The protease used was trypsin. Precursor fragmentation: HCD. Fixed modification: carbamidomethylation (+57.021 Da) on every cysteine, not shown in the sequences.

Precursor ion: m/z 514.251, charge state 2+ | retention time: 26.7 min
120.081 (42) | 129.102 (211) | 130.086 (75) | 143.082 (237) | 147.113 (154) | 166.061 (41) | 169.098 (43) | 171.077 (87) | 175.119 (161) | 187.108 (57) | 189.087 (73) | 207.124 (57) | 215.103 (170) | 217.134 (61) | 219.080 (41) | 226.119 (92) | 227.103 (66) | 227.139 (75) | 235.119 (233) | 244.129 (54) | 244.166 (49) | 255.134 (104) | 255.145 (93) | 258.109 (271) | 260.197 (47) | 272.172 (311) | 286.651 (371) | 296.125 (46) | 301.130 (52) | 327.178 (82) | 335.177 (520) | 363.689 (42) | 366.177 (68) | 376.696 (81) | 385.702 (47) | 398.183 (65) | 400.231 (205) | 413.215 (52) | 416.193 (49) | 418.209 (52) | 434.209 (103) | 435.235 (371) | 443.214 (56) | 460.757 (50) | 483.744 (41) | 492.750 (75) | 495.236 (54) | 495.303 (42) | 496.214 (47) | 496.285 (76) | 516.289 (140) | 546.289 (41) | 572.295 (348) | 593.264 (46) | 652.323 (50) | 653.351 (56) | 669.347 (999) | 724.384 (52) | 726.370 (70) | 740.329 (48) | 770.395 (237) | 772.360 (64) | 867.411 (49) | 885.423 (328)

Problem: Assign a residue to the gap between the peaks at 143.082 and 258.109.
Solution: Observed 115.027, residue mass 115.027, matched to aspartate (D).

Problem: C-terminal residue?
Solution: The residue is arginine (R).

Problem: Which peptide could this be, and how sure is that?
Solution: (carb)-VDTPHYPR (very strong, 99%)

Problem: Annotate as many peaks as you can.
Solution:
mz,ion
175.119,y1
272.172,y2
435.235,y3
572.295,y4
286.651,y4++
669.347,y5
335.177,y5++
770.395,y6
385.702,y6++
885.423,y7
443.214,y7++
143.082,b1
258.109,b2
593.264,b5
255.145,y2-NH3
418.209,y3-NH3
652.323,y5-NH3
376.696,y6-H2O++
867.411,y7-H2O
434.209,y7-H2O++
207.124,internal PH-CO
235.119,internal PH
301.130,internal HY
398.183,internal PHY
495.236,internal PHYP

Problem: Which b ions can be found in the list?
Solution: b1, b2 and b5.

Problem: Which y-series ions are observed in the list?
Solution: y1, y2, y3, y4, y5, y6 and y7.